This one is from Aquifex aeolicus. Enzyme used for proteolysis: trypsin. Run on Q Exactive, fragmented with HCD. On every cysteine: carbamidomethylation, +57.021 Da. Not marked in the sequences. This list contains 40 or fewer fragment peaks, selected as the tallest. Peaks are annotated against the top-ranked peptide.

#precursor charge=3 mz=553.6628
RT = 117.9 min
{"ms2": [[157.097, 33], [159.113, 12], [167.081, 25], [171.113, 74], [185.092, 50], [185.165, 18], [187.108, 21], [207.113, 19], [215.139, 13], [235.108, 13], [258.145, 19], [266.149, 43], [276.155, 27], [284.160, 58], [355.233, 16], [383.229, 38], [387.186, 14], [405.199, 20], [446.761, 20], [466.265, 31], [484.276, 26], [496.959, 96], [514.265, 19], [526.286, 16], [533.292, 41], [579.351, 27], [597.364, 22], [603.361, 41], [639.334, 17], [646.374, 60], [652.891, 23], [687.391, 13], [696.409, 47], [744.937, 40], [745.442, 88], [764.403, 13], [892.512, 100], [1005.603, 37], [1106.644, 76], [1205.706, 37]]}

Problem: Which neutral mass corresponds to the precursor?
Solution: (m/z − 1.00728) × 3 = 1657.967 Da.

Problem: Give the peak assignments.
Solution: y2 +EK at 276.16; y3 +E at 405.20; y4 +K at 533.29; y5 +I at 646.37; y6 +V at 745.44; y7 +F at 892.51; y7++ at 446.76; y8 +I at 1005.60; y9 +T at 1106.64; y10 +V at 1205.71; y10++ at 603.36; y11++ +V at 652.89; y12++ +S at 696.41; y13++ +P at 744.94; y13+++ at 496.96; b2 +VA at 171.11; y2-H2O at 258.15; y3-H2O at 387.19; PS-CO internal at 157.10; SV-CO internal at 159.11; PS-H2O internal at 167.08; PS internal at 185.09; SV internal at 187.11; TI internal at 215.14; PSV-H2O internal at 266.15; PSV internal at 284.16; PSVV internal at 383.23; PSVVT internal at 484.28; PSVVTI internal at 597.36

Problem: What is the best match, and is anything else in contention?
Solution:
1. VAPSVVTIFVIKEEK, 0.99